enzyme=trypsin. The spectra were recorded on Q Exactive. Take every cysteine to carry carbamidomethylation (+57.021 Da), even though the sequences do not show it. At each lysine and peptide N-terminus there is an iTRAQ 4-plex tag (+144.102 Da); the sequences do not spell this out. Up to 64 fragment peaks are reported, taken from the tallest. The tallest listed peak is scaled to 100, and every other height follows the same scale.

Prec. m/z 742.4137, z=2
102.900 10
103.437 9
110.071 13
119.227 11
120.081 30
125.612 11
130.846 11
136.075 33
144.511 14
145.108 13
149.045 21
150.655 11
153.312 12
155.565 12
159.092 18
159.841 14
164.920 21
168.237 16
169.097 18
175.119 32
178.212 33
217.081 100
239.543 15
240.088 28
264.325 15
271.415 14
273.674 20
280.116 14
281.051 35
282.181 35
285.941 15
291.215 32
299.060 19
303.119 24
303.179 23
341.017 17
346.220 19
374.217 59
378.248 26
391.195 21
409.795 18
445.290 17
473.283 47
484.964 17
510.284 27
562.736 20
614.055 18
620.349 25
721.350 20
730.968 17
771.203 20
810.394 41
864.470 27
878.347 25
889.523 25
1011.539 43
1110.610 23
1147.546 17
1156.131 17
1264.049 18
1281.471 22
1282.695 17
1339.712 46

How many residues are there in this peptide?
11 residues long.

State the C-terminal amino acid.
Arginine, written R.

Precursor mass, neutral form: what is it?
The neutral mass is 1482.813 Da, from (m/z − 1.00728) × 2.

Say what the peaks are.
175.119 y1; 864.470 y6; 1011.539 y7; 1110.610 y8; 1282.695 y10; 303.179 b2; 374.217 b3; 473.283 b4; 620.349 b5; 346.220 a3; 445.290 a4; 391.195 internal-YNL; 120.081 Imm-F; 136.075 Imm-Y; 159.092 Imm-W; 145.108 tag ion

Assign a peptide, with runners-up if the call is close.
GTAVFWYNLLR (confidence 99%)